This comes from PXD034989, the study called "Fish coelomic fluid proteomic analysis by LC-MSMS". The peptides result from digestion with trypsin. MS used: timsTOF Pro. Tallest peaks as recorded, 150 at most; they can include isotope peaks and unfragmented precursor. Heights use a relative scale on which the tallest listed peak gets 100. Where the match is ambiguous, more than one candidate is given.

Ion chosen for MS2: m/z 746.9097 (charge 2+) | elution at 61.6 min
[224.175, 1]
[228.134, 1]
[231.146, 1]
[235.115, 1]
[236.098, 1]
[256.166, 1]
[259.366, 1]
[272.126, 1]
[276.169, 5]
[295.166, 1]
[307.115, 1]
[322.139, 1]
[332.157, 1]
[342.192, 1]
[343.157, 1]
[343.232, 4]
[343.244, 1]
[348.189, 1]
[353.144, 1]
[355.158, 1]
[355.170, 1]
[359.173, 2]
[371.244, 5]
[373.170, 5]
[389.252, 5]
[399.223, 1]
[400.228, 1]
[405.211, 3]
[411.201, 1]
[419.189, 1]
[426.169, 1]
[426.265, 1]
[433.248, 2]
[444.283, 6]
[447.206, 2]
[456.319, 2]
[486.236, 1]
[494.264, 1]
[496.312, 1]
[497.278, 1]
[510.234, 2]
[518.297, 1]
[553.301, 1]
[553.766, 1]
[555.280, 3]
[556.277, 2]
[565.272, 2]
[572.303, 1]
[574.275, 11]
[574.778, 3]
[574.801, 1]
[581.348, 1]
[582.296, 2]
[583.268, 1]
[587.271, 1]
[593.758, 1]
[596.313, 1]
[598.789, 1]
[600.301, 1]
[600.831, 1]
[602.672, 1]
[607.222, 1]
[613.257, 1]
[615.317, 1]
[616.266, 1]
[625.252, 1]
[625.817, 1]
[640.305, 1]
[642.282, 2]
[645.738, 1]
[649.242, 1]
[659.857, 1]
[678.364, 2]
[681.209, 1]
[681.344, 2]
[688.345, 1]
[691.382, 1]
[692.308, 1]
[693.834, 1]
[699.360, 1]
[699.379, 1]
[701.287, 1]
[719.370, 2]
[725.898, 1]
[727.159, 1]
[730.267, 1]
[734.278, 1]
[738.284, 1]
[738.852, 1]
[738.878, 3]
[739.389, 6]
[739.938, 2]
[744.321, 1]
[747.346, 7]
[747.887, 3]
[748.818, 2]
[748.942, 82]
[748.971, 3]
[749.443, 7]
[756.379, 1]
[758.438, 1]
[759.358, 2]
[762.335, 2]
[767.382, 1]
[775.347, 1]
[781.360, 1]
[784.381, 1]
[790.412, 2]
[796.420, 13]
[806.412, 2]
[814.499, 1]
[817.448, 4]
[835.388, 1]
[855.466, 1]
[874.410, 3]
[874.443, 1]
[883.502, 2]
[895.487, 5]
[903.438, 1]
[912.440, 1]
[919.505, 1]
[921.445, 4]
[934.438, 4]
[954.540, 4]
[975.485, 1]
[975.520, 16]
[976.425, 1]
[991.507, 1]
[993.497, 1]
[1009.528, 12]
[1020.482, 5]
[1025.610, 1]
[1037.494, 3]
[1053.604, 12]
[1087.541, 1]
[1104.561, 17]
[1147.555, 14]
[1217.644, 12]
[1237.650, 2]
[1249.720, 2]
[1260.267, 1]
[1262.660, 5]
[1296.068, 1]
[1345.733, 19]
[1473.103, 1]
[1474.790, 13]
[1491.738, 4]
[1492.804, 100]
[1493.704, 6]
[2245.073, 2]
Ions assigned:
- y3, 343.232
- y4, 456.319
- y7, 817.448
- y9, 975.520
- y10, 1104.561
- y11, 1217.644
- y12, 1345.733
- b2, 276.169
- b3, 389.252
- b4, 518.297
- b9, 1037.494
- y10-NH3, 1087.541
- b3-H2O, 371.244
- b9-NH3, 1020.482
- b11-H2O 2+, 615.317
- p, 1492.804
Best candidate: FKIEGTEMTLPVK 99%
Formula: C68H113N15O20S
Calculated mass: 1491.8007 Da
Intensity explained: 35%
Cleavages seen: 7 of 12
Measured neutral mass: 1491.805 Da